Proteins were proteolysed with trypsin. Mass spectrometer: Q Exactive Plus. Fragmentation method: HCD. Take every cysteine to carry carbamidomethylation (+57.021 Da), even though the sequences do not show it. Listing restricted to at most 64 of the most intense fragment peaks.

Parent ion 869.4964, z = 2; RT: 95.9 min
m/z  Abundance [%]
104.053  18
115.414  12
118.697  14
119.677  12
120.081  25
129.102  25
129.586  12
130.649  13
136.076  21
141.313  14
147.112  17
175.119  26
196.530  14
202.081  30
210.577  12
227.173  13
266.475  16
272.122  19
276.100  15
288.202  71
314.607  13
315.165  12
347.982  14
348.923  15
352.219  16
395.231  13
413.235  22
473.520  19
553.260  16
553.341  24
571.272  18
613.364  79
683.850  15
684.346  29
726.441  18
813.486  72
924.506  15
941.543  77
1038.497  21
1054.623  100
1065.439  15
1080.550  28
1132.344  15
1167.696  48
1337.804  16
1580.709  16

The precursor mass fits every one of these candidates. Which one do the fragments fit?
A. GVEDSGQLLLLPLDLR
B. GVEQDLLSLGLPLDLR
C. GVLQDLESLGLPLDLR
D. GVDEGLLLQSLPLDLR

Result: D, GVDEGLLLQSLPLDLR. The b and y ion matches total 5 for A, 4 for B, 4 for C and 12 for D.

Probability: 0.90
Identified fragments: 1054.62 -> y9, 613.36 -> y5, 941.54 -> y8, 813.49 -> y7, 288.20 -> y2, 1167.70 -> y10, 684.35 -> b7, 175.12 -> y1, 129.10 -> a2, 413.24 -> internal-EGLL, 272.12 -> b3, 726.44 -> y6, 571.27 -> b6, 1337.80 -> y12, 553.26 -> b6-H2O, 924.51 -> y8-NH3, 227.17 -> internal-LL